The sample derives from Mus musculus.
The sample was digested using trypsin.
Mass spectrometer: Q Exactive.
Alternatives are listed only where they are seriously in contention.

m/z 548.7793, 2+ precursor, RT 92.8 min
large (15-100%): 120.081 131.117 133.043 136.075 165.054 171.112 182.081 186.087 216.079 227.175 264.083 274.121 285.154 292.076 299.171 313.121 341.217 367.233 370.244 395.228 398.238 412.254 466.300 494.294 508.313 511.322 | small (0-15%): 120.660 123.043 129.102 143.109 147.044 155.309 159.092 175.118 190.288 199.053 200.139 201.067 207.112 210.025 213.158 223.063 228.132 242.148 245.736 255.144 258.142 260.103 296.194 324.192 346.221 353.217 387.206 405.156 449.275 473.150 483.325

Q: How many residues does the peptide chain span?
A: Its length is 9 residues.

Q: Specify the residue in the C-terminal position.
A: Tyrosine (Y)

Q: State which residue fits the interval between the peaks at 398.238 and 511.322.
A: The match is leucine or isoleucine (L/I): gap 113.084, residue mass 113.084.

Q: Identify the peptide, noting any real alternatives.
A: VANLLLC(+57.02)MY
Assignment confidence: high

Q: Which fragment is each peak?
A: 133.04 is Imm-C(cam); 136.08 is Imm-Y; 171.11 is b2; 182.08 is y1; 285.15 is b3; 299.17 is internal ANL; 313.12 is y2; 341.22 is internal NLL; 370.24 is a4; 387.21 is internal LLC(+57.02); 398.24 is b4; 412.25 is internal ANLL; 473.15 is y3; 483.33 is a5; 494.29 is b5-NH3; 511.32 is b5

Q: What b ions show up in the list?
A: b2, b3, b4 and b5.

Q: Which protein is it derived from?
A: Ragulator complex protein LAMTOR2 (Lamtor2, Q9JHS3), residues 86 to 94.